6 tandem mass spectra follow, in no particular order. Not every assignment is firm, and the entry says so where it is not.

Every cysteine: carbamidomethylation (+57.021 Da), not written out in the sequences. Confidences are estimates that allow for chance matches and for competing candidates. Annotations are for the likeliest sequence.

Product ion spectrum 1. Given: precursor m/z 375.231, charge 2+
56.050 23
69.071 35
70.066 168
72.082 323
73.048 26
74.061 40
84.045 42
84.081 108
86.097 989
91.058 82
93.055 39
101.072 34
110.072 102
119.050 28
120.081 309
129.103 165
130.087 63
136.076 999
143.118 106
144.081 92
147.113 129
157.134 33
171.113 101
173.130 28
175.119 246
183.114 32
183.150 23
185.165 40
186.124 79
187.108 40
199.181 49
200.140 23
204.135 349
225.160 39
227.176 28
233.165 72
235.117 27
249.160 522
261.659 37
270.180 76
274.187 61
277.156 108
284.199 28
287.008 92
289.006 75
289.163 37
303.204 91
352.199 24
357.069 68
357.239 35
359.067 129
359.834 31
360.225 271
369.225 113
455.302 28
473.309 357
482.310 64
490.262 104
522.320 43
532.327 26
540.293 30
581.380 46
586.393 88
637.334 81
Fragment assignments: 147.113: y1, 204.135: y2, 303.204: y3, 360.225: y4, 473.309: y5, 586.393: y6, 277.156: b2, 129.103: y1-H2O, 130.087: y1-NH3, 186.124: y2-H2O, 187.108: y2-NH3, 249.160: a2, 143.118: int(IG-CO), 171.113: int(IG), 199.181: int(LI-CO), 227.176: int(LI), 270.180: int(IGV), 284.199: int(LIG), 72.082: imm V, 84.081: imm K-NH3, 86.097: imm L/I, 136.076: imm Y
Best match: YLIGVGK, low, 50%; YLLGVGK, low, 50%
I/L variants: identical fragment masses.

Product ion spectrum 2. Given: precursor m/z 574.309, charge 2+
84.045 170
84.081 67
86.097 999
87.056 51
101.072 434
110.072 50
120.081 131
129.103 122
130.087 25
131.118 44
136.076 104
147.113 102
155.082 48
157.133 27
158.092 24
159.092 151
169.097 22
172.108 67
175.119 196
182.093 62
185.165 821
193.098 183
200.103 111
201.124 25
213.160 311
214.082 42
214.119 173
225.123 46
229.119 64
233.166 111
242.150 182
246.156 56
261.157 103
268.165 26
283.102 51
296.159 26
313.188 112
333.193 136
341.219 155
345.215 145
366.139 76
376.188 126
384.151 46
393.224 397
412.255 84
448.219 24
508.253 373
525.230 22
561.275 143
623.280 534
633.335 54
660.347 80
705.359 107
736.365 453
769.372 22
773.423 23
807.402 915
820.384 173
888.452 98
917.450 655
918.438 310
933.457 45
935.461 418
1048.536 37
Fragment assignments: 175.119: y1, 246.156: y2, 393.224: y3, 508.253: y4, 623.280: y5, 736.365: y6, 807.402: y7, 935.461: y8, 1048.536: y9, 213.160: b2, 341.219: b3, 412.255: b4, 158.092: y1-NH3, 917.450: y8-H2O, 918.438: y8-NH3, 185.165: a2, 172.108: int(QA-CO), 200.103: int(QA), 201.124: int(ID-CO), 229.119: int(ID), 242.150: int(LQ), 313.188: int(LQA), 84.045: imm Q-NH3, 86.097: imm L/I, 101.072: imm Q, 120.081: imm F
Best match: VLQAIDDFAR, very high, 99%
Chemical formula: C51H82N14O16
Monoisotopic mass: 1146.6033 Da
Matched intensity: 73%
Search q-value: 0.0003
From protein: catechol O-methyltransferase (SMACR_03043, A0A8S8ZNT0)

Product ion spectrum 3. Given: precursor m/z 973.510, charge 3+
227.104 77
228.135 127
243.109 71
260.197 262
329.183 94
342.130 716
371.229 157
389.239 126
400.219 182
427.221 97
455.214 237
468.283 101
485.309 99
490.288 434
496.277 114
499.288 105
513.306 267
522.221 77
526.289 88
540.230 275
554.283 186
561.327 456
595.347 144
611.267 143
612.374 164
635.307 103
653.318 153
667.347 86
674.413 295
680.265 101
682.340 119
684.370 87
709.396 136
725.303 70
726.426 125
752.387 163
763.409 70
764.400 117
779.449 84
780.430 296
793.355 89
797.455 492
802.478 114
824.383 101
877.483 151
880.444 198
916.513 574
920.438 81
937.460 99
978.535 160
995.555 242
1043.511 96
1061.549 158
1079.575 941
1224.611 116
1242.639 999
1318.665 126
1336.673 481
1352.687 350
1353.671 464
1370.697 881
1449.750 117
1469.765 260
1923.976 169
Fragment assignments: 260.197: y2, 389.239: y3, 490.288: y4, 561.327: y5, 674.413: y6, 802.478: y7, 916.513: y8, 1079.575: y9, 1242.639: y10, 1370.697: y11, 1469.765: y12, 1923.976: y16, 1061.549: y18++, 400.219: b4, 513.306: b5, 612.374: b6, 726.426: b7, 797.455: b8, 995.555: b10, 1336.673: b13, 1449.750: b14, 371.229: y3-H2O, 1352.687: y11-H2O, 1353.671: y11-NH3, 496.277: b5-NH3, 595.347: b6-NH3, 709.396: b7-NH3, 779.449: b8-H2O, 780.430: b8-NH3, 877.483: b9-NH3, 978.535: b10-NH3, 1318.665: b13-H2O, 485.309: a5, 227.104: int(PE), 228.135: int(NL), 243.109: int(NQ), 329.183: int(TNL), 342.130: int(PED), 455.214: int(PEDL), 540.230: int(PTPED), 554.283: int(PEDLV), 653.318: int(PTPEDL), 682.340: int(PEDLVQ)
Best match: LATNLVNAPTPEDLVQYYNQLATELK, very high, 99%
Chemical formula: C131H208N32O43
Monoisotopic mass: 2917.5073 Da
Matched intensity: 85%
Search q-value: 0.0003
From protein: Phosphoacetylglucosamine mutase (SMACR_05188, A0A8S8ZSI7)

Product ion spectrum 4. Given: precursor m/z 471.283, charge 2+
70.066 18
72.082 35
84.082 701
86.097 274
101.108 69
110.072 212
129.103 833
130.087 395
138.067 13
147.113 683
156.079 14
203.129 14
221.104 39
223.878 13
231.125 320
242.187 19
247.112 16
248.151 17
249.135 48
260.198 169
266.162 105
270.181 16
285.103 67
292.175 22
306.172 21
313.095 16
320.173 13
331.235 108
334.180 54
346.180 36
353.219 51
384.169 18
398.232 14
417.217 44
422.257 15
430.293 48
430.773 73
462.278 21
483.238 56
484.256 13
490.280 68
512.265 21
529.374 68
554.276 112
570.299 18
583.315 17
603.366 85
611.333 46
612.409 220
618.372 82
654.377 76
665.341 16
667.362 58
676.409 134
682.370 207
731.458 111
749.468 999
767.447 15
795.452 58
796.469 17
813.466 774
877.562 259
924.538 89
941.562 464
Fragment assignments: 147.113: y1, 260.198: y2, 331.235: y3, 529.374: y5, 676.409: y6, 813.466: y7, 266.162: b2, 512.265: b4, 611.333: b5, 306.172: b5++, 682.370: b6, 795.452: b7, 398.232: b7++, 129.103: y1-H2O, 130.087: y1-NH3, 242.187: y2-H2O, 612.409: y6-CH4SO, 749.468: y7-CH4SO, 248.151: b2-H2O, 249.135: b2-NH3, 618.372: b6-CH4SO, 665.341: b6-NH3, 731.458: b7-CH4SO, 101.108: a1, 654.377: a6, 462.278: prec-H2O++, 941.562: prec, 247.112: int(M[+15.9949]V), 270.181: int(VVA), 285.103: int(HM[+15.9949]), 346.180: int(M[+15.9949]VV), 384.169: int(HM[+15.9949]V), 417.217: int(M[+15.9949]VVA), 483.238: int(HM[+15.9949]VV), 72.082: imm V, 84.082: imm K-NH3, 86.097: imm L/I, 110.072: imm H
Best match: KHM[+15.9949]VVALK, very high, 99%
Chemical formula: C42H76N12O10S
Monoisotopic mass: 940.5528 Da
Matched intensity: 83%
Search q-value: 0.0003
From protein: Biotin carboxylase (SMACR_09567, A0A8S8ZG96)

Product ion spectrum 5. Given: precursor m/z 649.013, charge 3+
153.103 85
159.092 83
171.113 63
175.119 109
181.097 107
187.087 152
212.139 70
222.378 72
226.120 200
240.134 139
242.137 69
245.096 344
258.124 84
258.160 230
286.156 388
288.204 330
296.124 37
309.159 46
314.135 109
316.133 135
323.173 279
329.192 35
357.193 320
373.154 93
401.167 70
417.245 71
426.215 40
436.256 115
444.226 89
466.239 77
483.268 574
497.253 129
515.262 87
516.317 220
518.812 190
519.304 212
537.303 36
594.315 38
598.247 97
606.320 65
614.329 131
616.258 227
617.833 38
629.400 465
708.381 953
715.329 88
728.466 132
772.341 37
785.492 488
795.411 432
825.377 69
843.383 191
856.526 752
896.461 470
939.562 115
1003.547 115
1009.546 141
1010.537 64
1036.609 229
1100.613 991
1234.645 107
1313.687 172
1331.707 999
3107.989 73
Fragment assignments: 175.119: y1, 329.192: y3, 483.268: y5, 242.137: y5++, 708.381: y7, 795.411: y8, 896.461: y9, 1009.546: y10, 1234.645: y12, 617.833: y12++, 1331.707: y13, 286.156: b2, 357.193: b3, 614.329: b6, 466.239: y5-NH3, 1313.687: y13-H2O, 258.160: a2, 171.113: int(AV), 226.120: int(PQ), 258.124: int(WA), 323.173: int(PPQ), 436.256: int(PPQL), 444.226: int(WAVS), 537.303: int(PPQLT), 159.092: imm W
Best match: VWAVSAPPQLTSPQPGPGR, high, 90%; VWASVAPPQLTSPQPGPGR, very low, 5%
These differ by one swap of neighbours.
Chemical formula: C88H137N25O25
Monoisotopic mass: 1944.0217 Da
Matched intensity: 47%
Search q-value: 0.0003
From protein: PRO11 (pro11, A0A8S8ZGG8)

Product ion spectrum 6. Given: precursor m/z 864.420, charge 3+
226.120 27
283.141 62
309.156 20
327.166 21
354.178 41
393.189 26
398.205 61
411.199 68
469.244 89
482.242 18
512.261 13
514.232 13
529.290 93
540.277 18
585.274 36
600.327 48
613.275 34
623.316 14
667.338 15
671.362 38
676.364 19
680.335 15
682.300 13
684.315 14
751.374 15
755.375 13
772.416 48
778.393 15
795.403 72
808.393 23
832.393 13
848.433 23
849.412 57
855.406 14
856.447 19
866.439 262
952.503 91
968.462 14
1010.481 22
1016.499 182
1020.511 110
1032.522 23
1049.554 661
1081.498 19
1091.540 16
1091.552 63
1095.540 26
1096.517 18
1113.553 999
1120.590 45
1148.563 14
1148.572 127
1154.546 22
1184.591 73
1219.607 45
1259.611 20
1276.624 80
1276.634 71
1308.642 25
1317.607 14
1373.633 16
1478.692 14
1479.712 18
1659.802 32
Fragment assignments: 529.290: y4, 600.327: y5, 671.362: y6, 772.416: y7, 1016.499: y9, 1113.553: y10, 1184.591: y11, 808.393: y25+++, 398.205: b4, 469.244: b5, 667.338: b7, 795.403: b8, 866.439: b9, 1020.511: b11, 1091.552: b12, 1148.572: b13, 1219.607: b14, 1276.624: b15, 1478.692: b17, 512.261: y4-NH3, 952.503: y9-CH4SO, 1049.554: y10-CH4SO, 1095.540: y10-H2O, 1096.517: y10-NH3, 1120.590: y11-CH4SO, 848.433: b9-H2O, 849.412: b9-NH3, 1259.611: b15-NH3, 226.120: int(APG), 283.141: int(PGAG), 309.156: int(PTQ-H2O), 327.166: int(PTQ), 354.178: int(QAPG), 411.199: int(PGAGAG), 514.232: int(PPM[+15.9949]TA), 585.274: int(PPM[+15.9949]TAA)
Best match: APTQAPTQAPGAGAGMAPPM[+15.9949]TAAPWAR, very high, 98%
Chemical formula: C112H175N33O34S2
Monoisotopic mass: 2590.2421 Da
Matched intensity: 87%
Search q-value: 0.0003
From protein: Serine/threonine-protein phosphatase 2A activator (SMACR_03446, A0A8S8ZVF7)

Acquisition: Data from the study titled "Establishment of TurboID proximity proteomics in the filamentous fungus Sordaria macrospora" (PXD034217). The material is from Sordaria macrospora. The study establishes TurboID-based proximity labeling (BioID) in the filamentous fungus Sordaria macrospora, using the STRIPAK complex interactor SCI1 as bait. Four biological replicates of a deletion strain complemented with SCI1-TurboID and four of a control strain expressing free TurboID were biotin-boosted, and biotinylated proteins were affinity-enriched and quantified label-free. Mycelium ground in liquid nitrogen, lysed, SDS-denatured; biotinylated proteins enriched on Strep-Tactin Sepharose, short SDS-PAGE, in-gel trypsin digest, C18 StageTips; nanoLC C18 50 cm, Q Exactive HF, HCD, label-free quantification (MaxQuant). Experimental condition: material: mycelium; medium: Sordaria Westergaard's medium with 50 nM biotin and 40 mg/L arginine; time: 4 days growth; treatment: biotin boost 10 µM, 30 min; extract: biotin affinity purification (Strep-Tactin). Digestion of the proteins employed trypsin. The spectra were recorded on Q Exactive HF. Fragment peaks have been charge-reduced to 1+ wherever their charge could be determined.